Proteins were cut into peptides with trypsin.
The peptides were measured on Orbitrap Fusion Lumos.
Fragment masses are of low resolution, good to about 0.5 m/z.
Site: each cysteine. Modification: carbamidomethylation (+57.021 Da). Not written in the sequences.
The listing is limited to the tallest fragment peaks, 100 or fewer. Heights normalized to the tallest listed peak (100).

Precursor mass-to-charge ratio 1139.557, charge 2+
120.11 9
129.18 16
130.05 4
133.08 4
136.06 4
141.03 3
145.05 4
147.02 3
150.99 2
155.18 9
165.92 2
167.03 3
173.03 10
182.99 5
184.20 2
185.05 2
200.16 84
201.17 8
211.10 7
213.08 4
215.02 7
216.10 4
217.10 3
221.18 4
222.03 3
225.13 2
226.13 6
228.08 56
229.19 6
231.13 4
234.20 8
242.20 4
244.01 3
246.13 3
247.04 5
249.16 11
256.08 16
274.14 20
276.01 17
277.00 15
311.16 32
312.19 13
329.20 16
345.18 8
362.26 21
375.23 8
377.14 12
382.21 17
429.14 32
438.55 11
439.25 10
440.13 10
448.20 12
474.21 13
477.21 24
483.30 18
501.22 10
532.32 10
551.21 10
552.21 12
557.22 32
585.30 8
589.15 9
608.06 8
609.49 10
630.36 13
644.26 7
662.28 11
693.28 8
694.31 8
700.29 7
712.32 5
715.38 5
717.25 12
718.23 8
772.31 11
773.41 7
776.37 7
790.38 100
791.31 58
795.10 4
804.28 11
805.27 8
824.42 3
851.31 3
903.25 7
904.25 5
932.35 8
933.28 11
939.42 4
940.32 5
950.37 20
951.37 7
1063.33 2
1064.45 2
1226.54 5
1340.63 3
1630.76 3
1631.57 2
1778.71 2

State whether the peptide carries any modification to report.
Modifications to report: none.

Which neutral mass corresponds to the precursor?
Taking the proton mass 1.00728 off the m/z and then multiplying by 2 gives 2277.099 Da.

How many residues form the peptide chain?
A total of 19 residues.

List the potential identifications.
* NITATFQYLYLCPSEDKSK, probability 99%

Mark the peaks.
120.11: imm. F, 136.06: imm. Y, 147.02: y1+, 200.16: a2+, 211.10: b2-NH3+, 228.08: b2+, 234.20: y2+, 311.16: b3-H2O+, 329.20: b3+, 345.18: y3-NH3+, 362.26: y3+, 382.21: b4-H2O+, 477.21: y4+, 483.30: b5-H2O+, 501.22: b5+, 532.32: y9++, 630.36: b6-H2O+, 693.28: y6+, 772.31: y7-H2O+, 776.37: b7+, 790.38: y7+, 791.31: y7+ M+1, 932.35: y8-H2O+, 933.28: y8-NH3+, 939.42: b8+, 950.37: y8+, 951.37: y8+ M+1, 1226.54: y10+, 1630.76: y13+, 1631.57: y13+ M+1

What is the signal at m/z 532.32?
Identity of m/z 532.32: y9++ - the last 9 residues (LCPSEDKSK), charge 2+.